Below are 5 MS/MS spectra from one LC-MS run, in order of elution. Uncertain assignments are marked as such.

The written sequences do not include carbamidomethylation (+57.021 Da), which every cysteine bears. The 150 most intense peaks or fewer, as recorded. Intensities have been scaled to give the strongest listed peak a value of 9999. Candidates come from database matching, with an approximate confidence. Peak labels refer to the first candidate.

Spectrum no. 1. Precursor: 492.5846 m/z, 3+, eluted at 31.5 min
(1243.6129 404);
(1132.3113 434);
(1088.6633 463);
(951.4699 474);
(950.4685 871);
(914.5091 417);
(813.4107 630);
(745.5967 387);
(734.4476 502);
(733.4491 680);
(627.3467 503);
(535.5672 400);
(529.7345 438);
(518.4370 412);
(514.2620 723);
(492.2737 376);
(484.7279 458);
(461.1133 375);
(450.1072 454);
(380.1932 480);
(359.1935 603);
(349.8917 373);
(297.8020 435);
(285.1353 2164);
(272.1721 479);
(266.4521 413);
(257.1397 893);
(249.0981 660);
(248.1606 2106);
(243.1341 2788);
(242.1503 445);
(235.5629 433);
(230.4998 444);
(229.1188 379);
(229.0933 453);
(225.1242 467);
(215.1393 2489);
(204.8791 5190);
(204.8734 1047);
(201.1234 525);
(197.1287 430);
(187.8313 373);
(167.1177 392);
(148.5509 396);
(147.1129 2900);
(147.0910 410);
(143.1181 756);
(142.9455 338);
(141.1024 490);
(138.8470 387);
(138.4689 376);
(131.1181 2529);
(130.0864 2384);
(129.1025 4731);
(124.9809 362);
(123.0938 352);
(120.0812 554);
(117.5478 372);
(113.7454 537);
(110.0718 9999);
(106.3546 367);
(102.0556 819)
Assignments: 147.1129 (y1+); 248.1606 (y2+); 514.2620 (y4+); 627.3467 (y5+); 813.4107 (y7+); 950.4685 (y8+); 242.1503 (b2+); 129.1025 (y1-H2O+); 130.0864 (y1-NH3+); 359.1935 (y3-H2O+); 225.1242 (b2-NH3+); 380.1932 (int IHE); 102.0556 (imm. E); 110.0718 (imm. H); 120.0812 (imm. F); 951.4699 (y8+ isotope)
Potential peptides: {"LQHFHADIHETK": "98%"}
Mods: none

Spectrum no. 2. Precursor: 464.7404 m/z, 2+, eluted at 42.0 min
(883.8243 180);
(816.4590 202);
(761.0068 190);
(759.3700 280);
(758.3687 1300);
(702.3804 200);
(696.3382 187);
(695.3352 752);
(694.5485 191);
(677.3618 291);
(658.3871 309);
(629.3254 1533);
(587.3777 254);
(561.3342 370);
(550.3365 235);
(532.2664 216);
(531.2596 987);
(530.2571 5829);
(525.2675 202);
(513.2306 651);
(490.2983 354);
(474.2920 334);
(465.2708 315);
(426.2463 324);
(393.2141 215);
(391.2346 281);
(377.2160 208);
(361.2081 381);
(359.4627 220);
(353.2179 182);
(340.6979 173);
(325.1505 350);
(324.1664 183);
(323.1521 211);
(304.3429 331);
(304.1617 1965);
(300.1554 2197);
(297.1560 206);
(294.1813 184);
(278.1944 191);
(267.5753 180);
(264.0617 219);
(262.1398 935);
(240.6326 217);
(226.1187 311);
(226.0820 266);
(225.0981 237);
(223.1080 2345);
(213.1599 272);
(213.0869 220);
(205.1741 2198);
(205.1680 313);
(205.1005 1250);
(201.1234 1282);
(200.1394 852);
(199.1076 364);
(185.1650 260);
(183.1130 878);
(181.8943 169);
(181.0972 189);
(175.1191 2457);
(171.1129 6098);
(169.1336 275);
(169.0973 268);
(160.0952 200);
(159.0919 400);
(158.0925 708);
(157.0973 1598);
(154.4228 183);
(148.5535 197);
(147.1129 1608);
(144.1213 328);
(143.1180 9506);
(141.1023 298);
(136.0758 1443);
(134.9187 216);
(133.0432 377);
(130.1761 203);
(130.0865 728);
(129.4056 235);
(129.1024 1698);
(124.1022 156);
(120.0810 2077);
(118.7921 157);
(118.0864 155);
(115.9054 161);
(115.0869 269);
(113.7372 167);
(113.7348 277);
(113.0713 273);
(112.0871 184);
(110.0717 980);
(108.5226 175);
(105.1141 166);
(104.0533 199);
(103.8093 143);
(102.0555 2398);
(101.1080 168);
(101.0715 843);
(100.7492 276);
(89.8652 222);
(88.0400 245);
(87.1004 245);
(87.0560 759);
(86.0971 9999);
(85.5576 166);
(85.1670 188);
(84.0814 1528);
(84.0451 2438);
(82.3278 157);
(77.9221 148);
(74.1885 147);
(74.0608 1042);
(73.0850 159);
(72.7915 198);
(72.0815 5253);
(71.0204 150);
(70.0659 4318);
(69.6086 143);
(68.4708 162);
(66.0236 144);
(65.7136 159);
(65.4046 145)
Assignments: 175.1191 (y1+); 304.1617 (y2+); 530.2571 (y4+); 629.3254 (y5+); 758.3687 (y6+); 171.1129 (b2+); 300.1554 (b3+); 158.0925 (y1-NH3+); 513.2306 (y4-NH3+); 143.1180 (a2+); 70.0659 (imm. P); 72.0815 (imm. V); 84.0451 (imm. E-H2O); 86.0971 (imm. L/I); 102.0555 (imm. E); 112.0871 (imm. R-NH3); 73.0850 (imm. V isotope); 87.1004 (imm. L/I isotope); 144.1213 (a2+ isotope); 531.2596 (y4+ isotope); 532.2664 (y4+ 2nd isotope); 759.3700 (y6+ isotope)
Potential peptides: {"GLEVPEER": "55%"}

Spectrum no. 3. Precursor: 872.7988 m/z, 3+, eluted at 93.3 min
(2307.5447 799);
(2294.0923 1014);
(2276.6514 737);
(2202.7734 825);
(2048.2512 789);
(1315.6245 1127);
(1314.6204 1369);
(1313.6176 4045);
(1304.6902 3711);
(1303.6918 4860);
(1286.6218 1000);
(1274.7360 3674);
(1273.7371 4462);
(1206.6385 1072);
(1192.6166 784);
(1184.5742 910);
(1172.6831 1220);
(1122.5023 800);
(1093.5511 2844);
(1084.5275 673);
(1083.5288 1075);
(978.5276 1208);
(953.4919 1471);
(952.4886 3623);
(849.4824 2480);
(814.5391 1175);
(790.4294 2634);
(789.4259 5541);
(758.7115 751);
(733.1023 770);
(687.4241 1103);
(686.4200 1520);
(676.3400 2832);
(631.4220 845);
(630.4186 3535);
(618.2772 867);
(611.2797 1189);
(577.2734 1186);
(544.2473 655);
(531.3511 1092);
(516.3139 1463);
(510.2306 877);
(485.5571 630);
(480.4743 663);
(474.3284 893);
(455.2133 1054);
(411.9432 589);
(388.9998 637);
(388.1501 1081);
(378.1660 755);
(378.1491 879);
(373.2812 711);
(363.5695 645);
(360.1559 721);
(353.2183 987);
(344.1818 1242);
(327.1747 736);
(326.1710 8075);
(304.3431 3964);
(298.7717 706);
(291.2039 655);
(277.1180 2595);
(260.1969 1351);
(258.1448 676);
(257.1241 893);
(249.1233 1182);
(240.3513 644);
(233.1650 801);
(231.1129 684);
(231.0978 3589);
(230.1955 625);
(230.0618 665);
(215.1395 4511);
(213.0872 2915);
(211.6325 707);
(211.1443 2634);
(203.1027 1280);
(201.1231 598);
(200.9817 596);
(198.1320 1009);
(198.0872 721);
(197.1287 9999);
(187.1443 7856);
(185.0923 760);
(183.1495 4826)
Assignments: none
Potential peptides: none found
Part of the spectrum fits: SRGFEVLYMTEPIDEYAVQQLK [z=3] - 260.1969 (y2+); 516.3139 (y4+); 577.2734 (b5+); 676.3400 (b6+); 686.4200 (y6+); 789.4259 (b7+); 849.4824 (y7+); 952.4886 (b8+); 978.5276 (y8+); 1083.5288 (b9+); 1093.5511 (y9+); 1184.5742 (b10+); 1206.6385 (y10+); 1303.6918 (y11+); 1313.6176 (b11+)

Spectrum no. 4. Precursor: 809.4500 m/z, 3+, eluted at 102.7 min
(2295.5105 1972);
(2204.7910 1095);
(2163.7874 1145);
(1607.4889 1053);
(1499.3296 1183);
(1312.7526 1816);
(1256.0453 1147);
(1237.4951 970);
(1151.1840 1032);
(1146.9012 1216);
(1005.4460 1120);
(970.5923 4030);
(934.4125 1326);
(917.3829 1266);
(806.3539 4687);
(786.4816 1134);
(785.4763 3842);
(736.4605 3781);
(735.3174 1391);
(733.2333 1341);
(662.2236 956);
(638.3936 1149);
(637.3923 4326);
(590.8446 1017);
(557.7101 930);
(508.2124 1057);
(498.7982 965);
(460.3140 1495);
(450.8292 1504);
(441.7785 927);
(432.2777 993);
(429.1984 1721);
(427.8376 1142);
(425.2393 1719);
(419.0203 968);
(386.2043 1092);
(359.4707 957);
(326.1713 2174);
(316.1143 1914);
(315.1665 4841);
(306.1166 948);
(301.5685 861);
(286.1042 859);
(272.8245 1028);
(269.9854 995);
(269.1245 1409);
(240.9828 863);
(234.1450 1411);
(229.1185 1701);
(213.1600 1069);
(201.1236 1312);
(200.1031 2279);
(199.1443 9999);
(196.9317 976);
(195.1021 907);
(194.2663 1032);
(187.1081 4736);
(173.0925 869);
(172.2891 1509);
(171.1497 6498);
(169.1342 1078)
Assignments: none
Potential peptides: unassigned

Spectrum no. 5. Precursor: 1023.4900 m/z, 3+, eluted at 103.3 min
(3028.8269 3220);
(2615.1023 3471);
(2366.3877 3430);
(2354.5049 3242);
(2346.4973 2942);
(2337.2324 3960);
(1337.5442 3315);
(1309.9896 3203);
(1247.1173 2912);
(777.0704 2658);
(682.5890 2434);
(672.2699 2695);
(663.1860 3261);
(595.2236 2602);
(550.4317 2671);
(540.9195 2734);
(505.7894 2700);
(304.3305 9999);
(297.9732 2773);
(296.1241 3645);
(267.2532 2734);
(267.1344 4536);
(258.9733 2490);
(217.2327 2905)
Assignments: none
Potential peptides: unidentified

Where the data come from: Proteolysis: trypsin. These spectra were measured on Q Exactive.